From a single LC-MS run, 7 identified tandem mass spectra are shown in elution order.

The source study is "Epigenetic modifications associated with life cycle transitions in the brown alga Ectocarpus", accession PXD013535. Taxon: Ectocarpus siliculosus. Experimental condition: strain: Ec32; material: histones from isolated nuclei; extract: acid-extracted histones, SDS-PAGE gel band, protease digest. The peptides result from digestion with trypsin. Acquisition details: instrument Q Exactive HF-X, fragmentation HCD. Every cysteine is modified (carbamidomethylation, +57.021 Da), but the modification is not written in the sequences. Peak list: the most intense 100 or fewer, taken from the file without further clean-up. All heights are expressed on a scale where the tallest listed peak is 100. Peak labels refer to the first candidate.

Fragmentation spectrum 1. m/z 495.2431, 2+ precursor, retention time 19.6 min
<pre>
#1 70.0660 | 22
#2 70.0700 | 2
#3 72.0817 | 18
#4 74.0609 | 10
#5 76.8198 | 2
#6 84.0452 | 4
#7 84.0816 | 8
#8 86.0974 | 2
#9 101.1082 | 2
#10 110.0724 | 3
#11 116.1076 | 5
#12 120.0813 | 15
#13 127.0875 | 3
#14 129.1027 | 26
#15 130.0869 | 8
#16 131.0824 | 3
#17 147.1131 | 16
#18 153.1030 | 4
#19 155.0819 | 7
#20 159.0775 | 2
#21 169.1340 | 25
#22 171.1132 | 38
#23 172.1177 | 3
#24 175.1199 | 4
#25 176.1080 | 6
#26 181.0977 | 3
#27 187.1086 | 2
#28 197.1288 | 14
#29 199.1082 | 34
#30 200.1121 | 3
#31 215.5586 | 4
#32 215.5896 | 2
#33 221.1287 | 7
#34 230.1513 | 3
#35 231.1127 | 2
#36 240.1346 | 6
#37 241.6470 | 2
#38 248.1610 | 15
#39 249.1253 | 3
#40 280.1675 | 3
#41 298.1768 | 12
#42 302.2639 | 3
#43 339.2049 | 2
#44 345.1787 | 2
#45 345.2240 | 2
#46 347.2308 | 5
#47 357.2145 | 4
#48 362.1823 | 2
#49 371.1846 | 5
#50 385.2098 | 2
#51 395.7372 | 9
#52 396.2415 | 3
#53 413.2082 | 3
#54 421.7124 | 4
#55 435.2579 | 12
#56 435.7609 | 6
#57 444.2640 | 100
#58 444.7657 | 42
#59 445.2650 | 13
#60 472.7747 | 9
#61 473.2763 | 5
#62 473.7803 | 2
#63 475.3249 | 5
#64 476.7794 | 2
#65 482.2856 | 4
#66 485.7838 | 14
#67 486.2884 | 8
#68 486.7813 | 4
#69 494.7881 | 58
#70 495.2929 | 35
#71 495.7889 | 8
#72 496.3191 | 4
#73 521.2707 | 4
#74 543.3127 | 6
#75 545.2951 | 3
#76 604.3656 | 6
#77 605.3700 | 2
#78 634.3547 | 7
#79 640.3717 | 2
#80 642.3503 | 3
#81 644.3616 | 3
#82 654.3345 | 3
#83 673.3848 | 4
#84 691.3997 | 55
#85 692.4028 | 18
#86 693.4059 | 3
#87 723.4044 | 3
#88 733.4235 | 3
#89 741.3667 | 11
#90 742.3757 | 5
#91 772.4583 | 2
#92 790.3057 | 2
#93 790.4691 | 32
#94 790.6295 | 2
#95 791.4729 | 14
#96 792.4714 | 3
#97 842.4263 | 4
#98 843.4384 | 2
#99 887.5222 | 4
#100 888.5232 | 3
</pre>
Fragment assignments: y1 +R 175.1199 | y3 +VA 345.2240 | y4 +H 482.2856 | y4(2+) 241.6470 | y6 +GD 654.3345 | y7 +S 741.3667 | y7(2+) 371.1846 | y8(2+) +T 421.7124 | b2 +FT 249.1253 | y7-H2O(2+) 362.1823 | b2-H2O 231.1127 | a2 221.1287 | immonium V 72.0817 | immonium T 74.0609 | immonium H 110.0724 | immonium F 120.0813 | y7 13C 742.3757
Match: FTSGDHVAR
Reliability: 0.90
Mods: none | Intensity explained: 11%
Another precursor seems to contribute: TPVSEKVTK, charge 2, m/z 494.79; its peaks: y1 147.1131 | b2 199.1082 | y2 248.1610 | b3 298.1768 | y3 347.2308 | b4 385.2098 | y4 475.3249 | y5 604.3656 | b6 642.3503 | y6 691.3997 | y7 790.4691 | y8 887.5222

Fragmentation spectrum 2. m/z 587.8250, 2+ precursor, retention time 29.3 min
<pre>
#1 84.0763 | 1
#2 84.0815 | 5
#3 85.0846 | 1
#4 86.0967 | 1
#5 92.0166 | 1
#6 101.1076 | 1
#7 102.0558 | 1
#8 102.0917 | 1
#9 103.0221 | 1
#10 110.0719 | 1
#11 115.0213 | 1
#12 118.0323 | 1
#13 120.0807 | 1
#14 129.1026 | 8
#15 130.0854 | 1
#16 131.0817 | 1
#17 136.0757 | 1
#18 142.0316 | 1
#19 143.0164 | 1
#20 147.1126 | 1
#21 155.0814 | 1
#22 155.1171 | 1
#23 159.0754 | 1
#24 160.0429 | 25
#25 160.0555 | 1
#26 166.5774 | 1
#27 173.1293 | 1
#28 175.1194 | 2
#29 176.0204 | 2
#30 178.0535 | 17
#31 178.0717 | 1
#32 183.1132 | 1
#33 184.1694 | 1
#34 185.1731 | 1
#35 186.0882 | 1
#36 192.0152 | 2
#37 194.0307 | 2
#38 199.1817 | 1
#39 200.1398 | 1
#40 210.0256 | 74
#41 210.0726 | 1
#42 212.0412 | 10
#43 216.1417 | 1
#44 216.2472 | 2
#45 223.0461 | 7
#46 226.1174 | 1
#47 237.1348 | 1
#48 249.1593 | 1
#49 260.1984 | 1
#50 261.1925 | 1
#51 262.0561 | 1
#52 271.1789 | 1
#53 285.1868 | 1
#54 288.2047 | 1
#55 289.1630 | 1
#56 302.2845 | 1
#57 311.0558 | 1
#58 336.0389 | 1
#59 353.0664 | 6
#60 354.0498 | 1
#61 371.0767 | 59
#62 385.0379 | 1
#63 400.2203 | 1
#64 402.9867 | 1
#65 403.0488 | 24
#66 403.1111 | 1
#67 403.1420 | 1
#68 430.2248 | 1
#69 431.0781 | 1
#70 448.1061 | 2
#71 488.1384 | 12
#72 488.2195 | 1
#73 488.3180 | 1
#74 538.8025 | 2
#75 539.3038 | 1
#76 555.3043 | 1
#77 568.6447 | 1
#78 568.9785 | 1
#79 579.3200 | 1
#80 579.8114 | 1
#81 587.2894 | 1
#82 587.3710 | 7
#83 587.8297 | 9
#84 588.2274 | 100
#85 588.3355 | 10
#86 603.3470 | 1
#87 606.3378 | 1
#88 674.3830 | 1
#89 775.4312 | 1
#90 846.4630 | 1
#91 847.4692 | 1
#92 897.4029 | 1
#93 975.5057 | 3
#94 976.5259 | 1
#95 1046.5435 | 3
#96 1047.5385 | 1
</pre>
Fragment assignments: y1 +R 175.1194 | y2 +I 288.2047 | y4 +SL 488.3180 | y5 +D 603.3470 | y6 +A 674.3830 | y7 +T 775.4312 | y8 +A 846.4630 | y9 +E 975.5057 | y10 +A 1046.5435 | b2 +KA 200.1398 | b4 +EA 400.2203 | y2-NH3 271.1789 | b2-NH3 183.1132 | a1 101.1076 | precursor-NH3(2+) 579.3200 | immonium K-NH3 84.0815 | immonium L/I 86.0967 | immonium E 102.0558 | immonium K-NH3 13C 85.0846 | y8 13C 847.4692 | y10 13C 1047.5385
Match: KAEATADSLIR
Reliability: 0.90
Mods: none | Intensity explained: 6%

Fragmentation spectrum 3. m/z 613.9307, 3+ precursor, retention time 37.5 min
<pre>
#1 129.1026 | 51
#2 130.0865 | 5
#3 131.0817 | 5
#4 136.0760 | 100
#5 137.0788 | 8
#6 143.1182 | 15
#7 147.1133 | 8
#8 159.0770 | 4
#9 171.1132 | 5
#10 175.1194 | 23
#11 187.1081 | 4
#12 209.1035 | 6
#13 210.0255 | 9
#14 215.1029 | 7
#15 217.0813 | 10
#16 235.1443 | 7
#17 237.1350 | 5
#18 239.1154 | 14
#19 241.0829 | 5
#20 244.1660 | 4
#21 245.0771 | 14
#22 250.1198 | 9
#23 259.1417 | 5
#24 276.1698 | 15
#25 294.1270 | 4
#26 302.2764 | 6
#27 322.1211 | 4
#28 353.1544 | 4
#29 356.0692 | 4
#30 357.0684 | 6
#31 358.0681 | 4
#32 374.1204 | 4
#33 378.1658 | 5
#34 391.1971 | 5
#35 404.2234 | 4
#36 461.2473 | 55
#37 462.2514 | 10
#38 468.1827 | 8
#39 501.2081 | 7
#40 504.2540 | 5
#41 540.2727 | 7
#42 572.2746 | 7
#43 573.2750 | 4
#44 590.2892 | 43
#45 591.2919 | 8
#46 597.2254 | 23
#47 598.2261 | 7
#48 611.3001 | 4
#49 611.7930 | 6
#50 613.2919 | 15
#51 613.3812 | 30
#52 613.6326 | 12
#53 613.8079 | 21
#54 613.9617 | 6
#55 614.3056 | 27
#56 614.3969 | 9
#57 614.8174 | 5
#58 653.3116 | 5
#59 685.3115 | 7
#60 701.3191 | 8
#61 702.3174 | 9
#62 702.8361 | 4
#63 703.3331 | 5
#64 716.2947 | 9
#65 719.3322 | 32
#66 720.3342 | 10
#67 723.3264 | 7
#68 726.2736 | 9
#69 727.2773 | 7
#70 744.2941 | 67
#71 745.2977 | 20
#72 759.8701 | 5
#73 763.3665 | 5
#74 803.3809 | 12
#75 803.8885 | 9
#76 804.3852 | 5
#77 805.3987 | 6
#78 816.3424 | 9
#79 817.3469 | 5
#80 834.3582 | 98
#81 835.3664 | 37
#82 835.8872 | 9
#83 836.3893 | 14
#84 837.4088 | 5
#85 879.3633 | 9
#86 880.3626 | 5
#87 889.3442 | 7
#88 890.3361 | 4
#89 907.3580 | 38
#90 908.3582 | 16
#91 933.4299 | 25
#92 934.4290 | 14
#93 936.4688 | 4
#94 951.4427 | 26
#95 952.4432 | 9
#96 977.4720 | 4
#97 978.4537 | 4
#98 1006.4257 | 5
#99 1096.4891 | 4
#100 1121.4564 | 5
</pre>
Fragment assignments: y1 +R 175.1194 | y2 +T 276.1698 | y3 +Q 404.2234 | y4 +G 461.2473 | y5 +E 590.2892 | y6 +E 719.3322 | y7 +D 834.3582 | y8 +V 933.4299 | y9 +Y 1096.4891 | b2 +TH 239.1154 | b3 +N 353.1544 | b4 +D 468.1827 | b5 +E 597.2254 | b6 +F 744.2941 | b7 +Y 907.3580 | b8 +V 1006.4257 | b9 +D 1121.4564 | y2-NH3 259.1417 | y5-H2O 572.2746 | y6-H2O 701.3191 | y7-H2O 816.3424 | b7-H2O 889.3442 | b7-NH3 890.3361 | a6 716.2947 | a7 879.3633 | int VD-CO 187.1081 | int VD 215.1029 | int DE-CO 217.0813 | int DE 245.0771 | int DEE 374.1204 | int YVD 378.1658 | immonium Y 136.0760 | immonium Y 13C 137.0788 | y4 13C 462.2514 | y5-H2O 13C 573.2750 | y5 13C 591.2919 | b5 13C 598.2261 | y6 13C 720.3342 | b6 13C 745.2977 | y7-H2O 13C 817.3469 | y7 13C 835.3664 | a7 13C 880.3626 | b7 13C 908.3582 | y8 13C 934.4290
Match: THNDEFYVDEEGQTR
Reliability: 0.99
Mods: none | Intensity explained: 62%

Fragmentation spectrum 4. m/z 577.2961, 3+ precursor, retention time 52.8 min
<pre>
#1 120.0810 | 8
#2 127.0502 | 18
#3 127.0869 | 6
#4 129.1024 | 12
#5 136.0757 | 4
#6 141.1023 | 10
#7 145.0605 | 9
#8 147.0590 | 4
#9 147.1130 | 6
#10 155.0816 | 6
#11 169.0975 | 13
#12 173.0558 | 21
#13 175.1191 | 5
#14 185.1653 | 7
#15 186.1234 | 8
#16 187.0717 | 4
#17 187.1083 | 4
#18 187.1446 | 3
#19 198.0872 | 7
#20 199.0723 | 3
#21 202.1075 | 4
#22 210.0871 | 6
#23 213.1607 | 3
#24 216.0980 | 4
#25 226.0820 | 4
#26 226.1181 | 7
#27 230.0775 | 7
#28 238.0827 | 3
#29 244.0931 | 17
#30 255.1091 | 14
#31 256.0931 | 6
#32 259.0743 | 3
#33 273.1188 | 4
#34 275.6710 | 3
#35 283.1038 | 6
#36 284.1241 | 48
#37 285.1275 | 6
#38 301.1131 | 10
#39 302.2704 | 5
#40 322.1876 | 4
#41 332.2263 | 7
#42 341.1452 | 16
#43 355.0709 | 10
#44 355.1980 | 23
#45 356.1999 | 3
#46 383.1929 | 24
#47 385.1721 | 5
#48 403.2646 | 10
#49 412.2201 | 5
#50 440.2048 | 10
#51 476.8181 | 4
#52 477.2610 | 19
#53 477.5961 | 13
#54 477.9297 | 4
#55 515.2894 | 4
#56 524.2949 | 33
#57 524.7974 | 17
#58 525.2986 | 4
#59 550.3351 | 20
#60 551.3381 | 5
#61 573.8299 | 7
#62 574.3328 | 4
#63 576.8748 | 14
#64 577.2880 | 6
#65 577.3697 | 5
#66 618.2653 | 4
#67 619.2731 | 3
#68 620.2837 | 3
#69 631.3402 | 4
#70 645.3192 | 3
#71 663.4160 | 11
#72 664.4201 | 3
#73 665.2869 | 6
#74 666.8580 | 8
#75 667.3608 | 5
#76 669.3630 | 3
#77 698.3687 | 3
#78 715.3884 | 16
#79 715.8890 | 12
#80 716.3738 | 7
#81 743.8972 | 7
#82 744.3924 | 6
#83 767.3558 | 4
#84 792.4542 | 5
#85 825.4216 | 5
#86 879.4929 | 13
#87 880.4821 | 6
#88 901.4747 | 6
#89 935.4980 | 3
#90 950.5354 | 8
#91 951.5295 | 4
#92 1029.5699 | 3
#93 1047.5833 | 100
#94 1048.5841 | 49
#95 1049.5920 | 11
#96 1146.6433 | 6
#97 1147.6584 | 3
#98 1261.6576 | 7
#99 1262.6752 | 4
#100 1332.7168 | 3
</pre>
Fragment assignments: y1 +K 147.1130 | y3 +GK 332.2263 | y4 +A 403.2646 | y5 +F 550.3351 | y5(2+) 275.6710 | y6 +I 663.4160 | y7 +E 792.4542 | y8 +S 879.4929 | y9 +A 950.5354 | y10 +P 1047.5833 | y10(2+) 524.2949 | y11 +V 1146.6433 | y11(2+) 573.8299 | y12(2+) +D 631.3402 | y13 +A 1332.7168 | y13(2+) 666.8580 | y14(2+) +P 715.3884 | y15(2+) +G 743.8972 | b2 +GD 173.0558 | b3 +A 244.0931 | b4 +G 301.1131 | y1-H2O 129.1024 | y10-H2O 1029.5699 | y10-H2O(2+) 515.2894 | b3-H2O 226.0820 | b4-H2O 283.1038 | b8-H2O 665.2869 | a2 145.0605 | a3 216.0980 | a4 273.1188 | int GP-CO 127.0869 | int PA-CO 141.1023 | int GP 155.0816 | int PA 169.0975 | int GK 186.1234 | int DA 187.0717 | int AGP 226.1181 | int PAD 284.1241 | int DAGP 341.1452 | int VPAS 355.1980 | int PADV 383.1929 | int PASE 385.1721 | int PASEIF 645.3192 | immonium F 120.0810 | int PAD 13C 285.1275 | int VPAS 13C 356.1999 | y10(2+) 13C 524.7974 | y10(2+) 13C2 525.2986 | y5 13C 551.3381 | y11(2+) 13C 574.3328 | y6 13C 664.4201 | y13(2+) 13C 667.3608 | y14(2+) 13C 715.8890 | y15(2+) 13C 744.3924 | y10 13C 1048.5841 | y10 13C2 1049.5920
Match: GDAGPADVPASEIFAGKK
Reliability: 0.99
Mods: none | Intensity explained: 71%

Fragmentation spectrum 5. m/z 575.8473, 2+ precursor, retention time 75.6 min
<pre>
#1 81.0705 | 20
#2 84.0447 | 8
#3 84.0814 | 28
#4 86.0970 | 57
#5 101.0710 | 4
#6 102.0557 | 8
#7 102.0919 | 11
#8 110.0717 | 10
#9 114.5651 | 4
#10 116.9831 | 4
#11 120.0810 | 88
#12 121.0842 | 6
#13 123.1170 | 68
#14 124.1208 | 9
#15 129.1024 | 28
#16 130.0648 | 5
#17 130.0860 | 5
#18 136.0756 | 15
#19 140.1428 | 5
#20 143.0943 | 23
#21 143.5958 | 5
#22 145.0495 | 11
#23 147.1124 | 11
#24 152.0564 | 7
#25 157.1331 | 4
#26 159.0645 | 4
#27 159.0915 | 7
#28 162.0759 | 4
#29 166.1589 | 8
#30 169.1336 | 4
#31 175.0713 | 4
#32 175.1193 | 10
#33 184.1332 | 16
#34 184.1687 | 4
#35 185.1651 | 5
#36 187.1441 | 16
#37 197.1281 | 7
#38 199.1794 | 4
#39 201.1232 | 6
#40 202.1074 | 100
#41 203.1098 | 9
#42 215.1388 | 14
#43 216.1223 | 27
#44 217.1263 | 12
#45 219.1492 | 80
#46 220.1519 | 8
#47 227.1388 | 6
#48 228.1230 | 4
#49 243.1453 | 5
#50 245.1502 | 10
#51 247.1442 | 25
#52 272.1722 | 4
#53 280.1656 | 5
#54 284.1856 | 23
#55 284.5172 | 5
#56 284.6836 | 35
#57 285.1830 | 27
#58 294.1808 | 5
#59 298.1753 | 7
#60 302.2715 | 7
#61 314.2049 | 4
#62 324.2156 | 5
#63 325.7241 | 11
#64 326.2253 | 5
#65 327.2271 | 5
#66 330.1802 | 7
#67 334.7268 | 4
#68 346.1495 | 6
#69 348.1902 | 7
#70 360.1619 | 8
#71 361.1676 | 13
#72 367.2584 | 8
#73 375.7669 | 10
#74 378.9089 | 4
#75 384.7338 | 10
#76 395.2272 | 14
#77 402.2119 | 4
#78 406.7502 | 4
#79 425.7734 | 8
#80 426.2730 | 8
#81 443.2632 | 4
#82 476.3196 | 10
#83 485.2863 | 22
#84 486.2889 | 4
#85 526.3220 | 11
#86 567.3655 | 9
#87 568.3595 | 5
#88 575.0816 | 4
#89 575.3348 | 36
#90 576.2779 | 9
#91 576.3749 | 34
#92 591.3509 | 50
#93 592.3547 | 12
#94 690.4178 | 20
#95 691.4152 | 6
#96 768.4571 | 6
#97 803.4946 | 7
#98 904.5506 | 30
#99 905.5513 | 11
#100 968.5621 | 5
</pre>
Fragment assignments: y1 +K 147.1124 | y2 +F 294.1808 | y3 +T 395.2272 | y5 +PV 591.3509 | y6 +V 690.4178 | y7 +I 803.4946 | y8 +T 904.5506 | b2 +FV 247.1442 | b3 +T 348.1902 | y1-H2O 129.1024 | y1-NH3 130.0860 | b3-H2O 330.1802 | b4-H2O 443.2632 | a2 219.1492 | int PVT-H2O 280.1656 | int PVT 298.1753 | int VTI 314.2049 | immonium K-NH3 84.0814 | immonium L/I 86.0970 | immonium F 120.0810 | immonium F 13C 121.0842 | a2 13C 220.1519 | y5 13C 592.3547 | y6 13C 691.4152 | y8 13C 905.5513
Match: FVTIVPVTFK
Reliability: 0.99
Mods: none | Intensity explained: 37%

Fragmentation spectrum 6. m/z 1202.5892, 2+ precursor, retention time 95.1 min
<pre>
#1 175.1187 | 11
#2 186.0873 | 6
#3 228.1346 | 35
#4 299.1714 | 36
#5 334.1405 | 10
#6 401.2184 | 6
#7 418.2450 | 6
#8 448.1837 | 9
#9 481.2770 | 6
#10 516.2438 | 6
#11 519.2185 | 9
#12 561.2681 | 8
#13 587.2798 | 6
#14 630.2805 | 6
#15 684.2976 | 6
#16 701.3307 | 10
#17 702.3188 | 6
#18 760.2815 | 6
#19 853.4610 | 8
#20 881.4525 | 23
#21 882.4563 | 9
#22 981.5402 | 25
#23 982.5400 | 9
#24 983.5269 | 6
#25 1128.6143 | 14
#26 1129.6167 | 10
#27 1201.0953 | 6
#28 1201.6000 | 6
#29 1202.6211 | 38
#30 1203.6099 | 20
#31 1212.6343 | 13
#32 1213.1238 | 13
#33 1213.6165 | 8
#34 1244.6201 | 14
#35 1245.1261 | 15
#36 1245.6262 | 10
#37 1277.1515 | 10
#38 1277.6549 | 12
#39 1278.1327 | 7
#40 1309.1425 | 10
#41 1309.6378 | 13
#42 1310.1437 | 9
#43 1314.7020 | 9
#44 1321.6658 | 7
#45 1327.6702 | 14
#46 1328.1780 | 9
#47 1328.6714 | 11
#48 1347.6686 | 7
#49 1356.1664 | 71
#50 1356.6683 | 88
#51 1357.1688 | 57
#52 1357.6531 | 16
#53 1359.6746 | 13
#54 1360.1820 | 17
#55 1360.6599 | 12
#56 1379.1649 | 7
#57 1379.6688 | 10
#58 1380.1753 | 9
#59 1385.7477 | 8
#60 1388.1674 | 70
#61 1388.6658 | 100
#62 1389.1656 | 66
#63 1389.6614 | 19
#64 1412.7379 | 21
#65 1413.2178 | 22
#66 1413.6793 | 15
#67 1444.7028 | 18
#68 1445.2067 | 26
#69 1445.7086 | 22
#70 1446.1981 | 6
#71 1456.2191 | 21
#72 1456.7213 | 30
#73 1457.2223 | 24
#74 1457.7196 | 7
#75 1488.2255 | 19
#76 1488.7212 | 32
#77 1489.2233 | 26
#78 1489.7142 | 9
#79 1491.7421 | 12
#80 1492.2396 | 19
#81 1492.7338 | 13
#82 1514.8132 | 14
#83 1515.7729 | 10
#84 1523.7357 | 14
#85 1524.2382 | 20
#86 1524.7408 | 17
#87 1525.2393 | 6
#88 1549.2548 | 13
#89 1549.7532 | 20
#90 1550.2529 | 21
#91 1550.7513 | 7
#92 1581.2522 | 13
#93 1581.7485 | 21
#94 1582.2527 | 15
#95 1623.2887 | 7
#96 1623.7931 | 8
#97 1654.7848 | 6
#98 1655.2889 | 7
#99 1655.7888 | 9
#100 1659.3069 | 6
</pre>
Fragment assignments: y8 981.5402 | y9 +F 1128.6143 | y11 +SV 1314.7020 | y12 +A 1385.7477 | y13 +E 1514.8132 | b6 630.2805 | b7-NH3 760.2815 | y8 13C 982.5400 | y9 13C 1129.6167
Match: LDNTEGM(ox)IEASVFPVNYFTLK
Reliability: 0.85
Mods: oxidation on M7 | Intensity explained: 6%

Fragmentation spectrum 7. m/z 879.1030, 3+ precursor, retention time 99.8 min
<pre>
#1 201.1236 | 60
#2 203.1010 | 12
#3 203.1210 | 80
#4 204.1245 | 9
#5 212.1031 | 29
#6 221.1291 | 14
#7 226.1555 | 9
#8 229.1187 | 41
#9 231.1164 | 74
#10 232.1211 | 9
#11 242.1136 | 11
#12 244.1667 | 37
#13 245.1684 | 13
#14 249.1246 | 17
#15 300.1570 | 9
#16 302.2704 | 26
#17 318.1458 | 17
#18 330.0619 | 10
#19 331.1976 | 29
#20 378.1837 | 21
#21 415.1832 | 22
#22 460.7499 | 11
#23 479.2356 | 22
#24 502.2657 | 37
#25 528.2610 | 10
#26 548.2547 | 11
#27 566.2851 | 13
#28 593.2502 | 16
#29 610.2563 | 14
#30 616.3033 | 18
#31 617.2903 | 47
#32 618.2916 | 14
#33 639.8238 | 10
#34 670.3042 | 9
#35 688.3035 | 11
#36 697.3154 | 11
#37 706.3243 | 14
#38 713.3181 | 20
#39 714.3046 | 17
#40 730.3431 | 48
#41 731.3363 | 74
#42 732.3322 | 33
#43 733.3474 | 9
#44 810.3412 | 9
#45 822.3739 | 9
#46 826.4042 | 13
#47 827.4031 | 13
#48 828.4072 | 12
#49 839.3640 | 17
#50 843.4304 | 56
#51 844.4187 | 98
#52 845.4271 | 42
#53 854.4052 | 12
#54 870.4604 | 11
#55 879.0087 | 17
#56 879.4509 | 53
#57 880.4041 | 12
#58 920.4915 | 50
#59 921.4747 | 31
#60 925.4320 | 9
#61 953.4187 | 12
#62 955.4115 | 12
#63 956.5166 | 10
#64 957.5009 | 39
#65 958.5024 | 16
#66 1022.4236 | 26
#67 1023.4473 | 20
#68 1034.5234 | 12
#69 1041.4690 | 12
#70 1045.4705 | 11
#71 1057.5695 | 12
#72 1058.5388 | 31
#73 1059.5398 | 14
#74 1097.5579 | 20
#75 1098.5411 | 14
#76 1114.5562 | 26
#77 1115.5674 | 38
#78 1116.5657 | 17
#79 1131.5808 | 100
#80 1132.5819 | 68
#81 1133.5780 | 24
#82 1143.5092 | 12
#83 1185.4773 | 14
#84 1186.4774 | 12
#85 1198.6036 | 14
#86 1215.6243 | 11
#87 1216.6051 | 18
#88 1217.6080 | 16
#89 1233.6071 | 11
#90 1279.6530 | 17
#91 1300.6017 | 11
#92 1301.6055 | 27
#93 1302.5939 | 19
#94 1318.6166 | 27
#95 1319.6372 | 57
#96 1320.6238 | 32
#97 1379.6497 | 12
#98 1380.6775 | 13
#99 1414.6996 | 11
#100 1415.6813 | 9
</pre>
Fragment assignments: y8 920.4915 | y8(2+) 460.7499 | y9 +N 1034.5234 | y10 +P 1131.5808 | y10(2+) 566.2851 | y11(2+) +F 639.8238 | b2 +DI 229.1187 | b3 +A 300.1570 | b4 +D 415.1832 | b5 +L 528.2610 | b12 1143.5092 | y10-NH3 1114.5562 | b10-H2O 925.4320 | a2 201.1236 | y10 13C 1132.5819 | y10 13C2 1133.5780
Match: DIADLDGGSVAEITFPNPNNLTSFK
Reliability: 0.90
Mods: none | Intensity explained: 20%